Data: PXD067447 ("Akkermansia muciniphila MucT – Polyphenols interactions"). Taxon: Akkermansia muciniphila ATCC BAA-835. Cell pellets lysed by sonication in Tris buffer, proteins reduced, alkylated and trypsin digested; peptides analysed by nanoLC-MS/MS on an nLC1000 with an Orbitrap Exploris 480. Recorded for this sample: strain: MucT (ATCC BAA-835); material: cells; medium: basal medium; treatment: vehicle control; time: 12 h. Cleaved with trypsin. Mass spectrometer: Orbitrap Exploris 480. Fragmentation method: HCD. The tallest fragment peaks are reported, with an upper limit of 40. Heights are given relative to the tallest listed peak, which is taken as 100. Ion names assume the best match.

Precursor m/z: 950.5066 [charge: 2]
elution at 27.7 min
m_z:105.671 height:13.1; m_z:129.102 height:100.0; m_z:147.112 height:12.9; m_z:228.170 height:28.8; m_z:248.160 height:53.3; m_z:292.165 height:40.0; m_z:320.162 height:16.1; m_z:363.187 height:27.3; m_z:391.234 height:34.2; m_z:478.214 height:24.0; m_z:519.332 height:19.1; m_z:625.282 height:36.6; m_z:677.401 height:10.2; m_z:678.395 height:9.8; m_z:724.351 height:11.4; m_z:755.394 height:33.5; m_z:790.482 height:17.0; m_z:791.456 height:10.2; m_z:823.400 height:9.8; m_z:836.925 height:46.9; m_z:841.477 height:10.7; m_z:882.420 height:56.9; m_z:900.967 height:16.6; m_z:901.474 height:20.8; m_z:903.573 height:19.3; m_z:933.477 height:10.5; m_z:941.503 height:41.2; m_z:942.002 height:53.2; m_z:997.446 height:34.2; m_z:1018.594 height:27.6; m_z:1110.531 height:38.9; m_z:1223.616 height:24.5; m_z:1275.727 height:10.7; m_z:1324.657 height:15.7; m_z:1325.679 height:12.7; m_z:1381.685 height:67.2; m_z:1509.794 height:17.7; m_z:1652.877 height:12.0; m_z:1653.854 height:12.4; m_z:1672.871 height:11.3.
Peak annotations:
y1-H2O	129.10
y1	147.11
b2	228.17
y2	248.16
internal-KY	292.17
y3	363.19
b3	391.23
y4	478.21
b4	519.33
y5	625.28
b6	677.40
y6	724.35
y14++	755.39
b7	790.48
y15++	836.93
y8	882.42
y16++	900.97
y16++ iso1	901.47
b8	903.57
prec-H2O++	941.50
prec-NH3++	942.00
y9	997.45
b9	1018.59
y10	1110.53
y11	1223.62
b12	1275.73
y12	1324.66
y13	1381.69
Best match: VKYKGTLLDGTVFDDTK, 99%
Intensity explained: 86%
Protein: Peptidyl-prolyl cis-trans isomerase (Amuc_1282, B2URM2)